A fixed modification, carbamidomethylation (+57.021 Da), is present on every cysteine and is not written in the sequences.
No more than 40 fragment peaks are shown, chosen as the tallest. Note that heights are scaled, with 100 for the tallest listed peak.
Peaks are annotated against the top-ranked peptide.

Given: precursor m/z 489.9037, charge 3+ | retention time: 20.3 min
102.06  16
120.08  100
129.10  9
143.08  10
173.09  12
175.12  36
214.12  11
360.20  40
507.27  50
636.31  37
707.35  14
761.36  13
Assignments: 120.08: immonium F; 507.27: y4; 360.20: y3; 636.31: y5; 175.12: y1; 102.06: immonium E; 707.35: y6; 761.36: b6; 143.08: int AA
Call: FEREQAAEFANR
Estimated confidence: 90%
Alternatives: none
Chemical formula: C63H94N20O21 | Cleavages seen: 5 of 11 | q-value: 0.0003 | Order taken from the database: F1-A6, A10-N11

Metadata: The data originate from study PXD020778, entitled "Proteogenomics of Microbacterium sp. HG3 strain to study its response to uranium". Source species: Microbacterium sp. Conditions of this sample: strain: HG3. The digestion used trypsin. MS used: Q Exactive HF.